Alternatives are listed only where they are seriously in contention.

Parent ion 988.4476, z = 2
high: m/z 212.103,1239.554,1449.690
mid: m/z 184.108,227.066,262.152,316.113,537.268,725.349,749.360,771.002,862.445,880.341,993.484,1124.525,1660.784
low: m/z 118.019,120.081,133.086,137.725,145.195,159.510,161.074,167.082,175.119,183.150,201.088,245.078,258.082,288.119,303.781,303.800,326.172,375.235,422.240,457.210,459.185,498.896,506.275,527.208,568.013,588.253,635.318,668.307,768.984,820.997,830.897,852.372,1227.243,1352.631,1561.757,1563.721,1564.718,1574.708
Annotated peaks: 175.12 y1 +R, 262.15 y2 +S, 375.24 y3 +I, 506.28 y4 +M, 635.32 y5 +E, 749.36 y6 +N, 862.45 y7 +I, 993.48 y8 +M, 1124.53 y9 +M, 1239.55 y10 +D, 1352.63 y11 +L, 1449.69 y12 +P, 725.35 y12^2, 1563.72 y13 +N, 1660.78 y14 +P, 830.90 y14^2, 245.08 b2 +(ac)-SD, 316.11 b3 +A, 527.21 b5 +PN, 852.37 b8 +PLD, 668.31 y11-17^2, 227.07 b2-18, 288.12 a3, 184.11 internal PN-28, 212.10 internal PN, 326.17 internal PLD, 422.24 internal PNPL, 457.21 internal PLDM, 537.27 internal PNPLD, 588.25 internal PLDMM, 1564.72 y13+i
Suggested sequence: (ac)-SDAPNPLDMMINEMISR, 0.99
Elemental formula: C81H134N22O29S3
Theoretical neutral mass: 1974.8849 Da
Precursor mass error: -2.2 ppm
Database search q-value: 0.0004
Order not shown by the fragments: S1-D2

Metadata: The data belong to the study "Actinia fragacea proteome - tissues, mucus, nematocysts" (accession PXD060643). Species: Actinia fragacea. Recorded for this sample: extract: SDT buffer protein extract, trypsin digest. Protease used: trypsin. The instrument in this experiment was Q Exactive HF; ions were fragmented by HCD.